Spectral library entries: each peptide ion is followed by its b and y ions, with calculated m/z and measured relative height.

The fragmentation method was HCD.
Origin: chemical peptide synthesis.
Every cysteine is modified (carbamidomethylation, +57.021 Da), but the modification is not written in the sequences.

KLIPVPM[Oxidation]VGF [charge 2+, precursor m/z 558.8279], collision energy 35
[166.086,54] [y1]|[223.108,49] [y2]|[242.186,11] [b2]|[322.176,10] [y3]|
[324.726,24] [b6²⁺]|[355.270,92] [b3]|[398.243,11] [b7²⁺]|[452.323,5] [b4]|
[469.212,5] [y4]|[476.288,2] [b9²⁺]|[551.392,84] [b5]|[566.264,100] [y5]|
[648.444,1] [b6]|[665.333,3] [y6]|[762.385,12] [y7]|[795.480,24] [b7]|
[875.470,1] [y8]|[894.548,7] [b8]|[951.570,5] [b9]

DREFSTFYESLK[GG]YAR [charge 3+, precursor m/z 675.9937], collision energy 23
[175.119,31] [y1]|[246.156,25] [y2]|[326.182,7] [y4²⁺]|[382.724,16] [y5²⁺]|
[409.219,64] [y3]|[426.240,42] [y6²⁺]|[442.201,11] [b7²⁺]|[490.762,14] [y7²⁺]|
[523.733,20] [b8²⁺]|[548.246,5] [b4]|[572.293,32] [y8²⁺]|[588.254,19] [b9²⁺]|
[631.770,16] [b10²⁺]|[635.278,7] [b5]|[645.828,7] [y9²⁺]|[651.357,87] [y4]|
[736.326,35] [b6]|[764.441,35] [y5]|[809.381,25] [b12²⁺]|[851.473,85] [y6]|
[883.394,100] [b7]|[890.912,10] [b13²⁺]|[926.431,12] [b14²⁺]|[980.516,49] [y7]|
[1046.458,36] [b8]|[1143.579,18] [y8]|[1175.500,26] [b9]|[1262.532,9] [b10]|
[1375.616,10] [b11]

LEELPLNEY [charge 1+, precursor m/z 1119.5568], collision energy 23
[243.134,1] [b2]|[372.177,4] [b3]|[425.167,2] [y3]|[485.261,4] [b4]|
[582.313,4] [b5]|[635.304,100] [y5]|[695.397,7] [b6]|[748.388,8] [y6]|
[809.440,8] [b7]|[877.430,3] [y7]|[938.483,17] [b8]